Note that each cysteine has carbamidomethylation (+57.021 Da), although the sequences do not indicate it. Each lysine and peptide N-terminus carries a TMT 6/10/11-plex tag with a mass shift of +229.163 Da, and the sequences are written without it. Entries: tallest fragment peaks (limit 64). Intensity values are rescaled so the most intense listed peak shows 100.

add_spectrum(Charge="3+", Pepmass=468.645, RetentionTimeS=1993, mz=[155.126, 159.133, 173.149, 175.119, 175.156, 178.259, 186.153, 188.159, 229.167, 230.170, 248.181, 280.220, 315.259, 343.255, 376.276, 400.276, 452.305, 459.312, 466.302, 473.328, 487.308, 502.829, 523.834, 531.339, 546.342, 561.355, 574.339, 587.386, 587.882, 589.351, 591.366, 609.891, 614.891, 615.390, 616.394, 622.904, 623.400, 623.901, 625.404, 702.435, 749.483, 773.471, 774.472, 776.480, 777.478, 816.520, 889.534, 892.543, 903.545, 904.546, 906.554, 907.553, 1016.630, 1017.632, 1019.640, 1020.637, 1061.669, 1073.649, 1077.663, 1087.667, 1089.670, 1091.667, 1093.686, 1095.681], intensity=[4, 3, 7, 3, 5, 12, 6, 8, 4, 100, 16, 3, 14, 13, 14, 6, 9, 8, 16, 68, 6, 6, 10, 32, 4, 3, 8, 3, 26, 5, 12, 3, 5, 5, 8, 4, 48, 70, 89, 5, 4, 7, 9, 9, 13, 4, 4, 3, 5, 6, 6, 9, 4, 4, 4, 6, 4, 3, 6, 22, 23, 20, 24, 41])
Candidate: LGSSKPK [99%]
Share of listed intensity explained: 33%
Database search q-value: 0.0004
Precursor neutral mass: 1402.913 Da
Order not fixed by the main ion series: none
Assigned peaks: 376.276 = y1, 473.328 = y2, 459.312 = y4++, 502.829 = y5++, 1061.669 = y6, 531.339 = y6++, 343.255 = b1, 400.276 = b2, 487.308 = b3, 574.339 = b4, 466.302 = b5++, 315.259 = a1, 546.342 = a4, 589.351 = int(GSSK), 230.170 = cleaved tag

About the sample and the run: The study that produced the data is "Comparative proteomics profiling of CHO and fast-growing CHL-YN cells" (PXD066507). The biological source of the sample is Cricetulus griseus. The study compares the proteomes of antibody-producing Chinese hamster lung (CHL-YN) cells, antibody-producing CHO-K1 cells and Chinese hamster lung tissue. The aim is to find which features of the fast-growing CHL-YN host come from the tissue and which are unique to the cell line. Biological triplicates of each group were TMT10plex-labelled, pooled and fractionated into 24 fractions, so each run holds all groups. RIPA lysis, DTT/iodoacetamide, SP3 cleanup, on-bead trypsin digestion, TMT10plex labelling, pooling, basic reversed-phase fractionation into 24 fractions; nanoLC C18 90 min gradient, Orbitrap Fusion Lumos, data-dependent top-15 HCD MS2. The digestion used trypsin. Instrument: Orbitrap Fusion Lumos, HCD.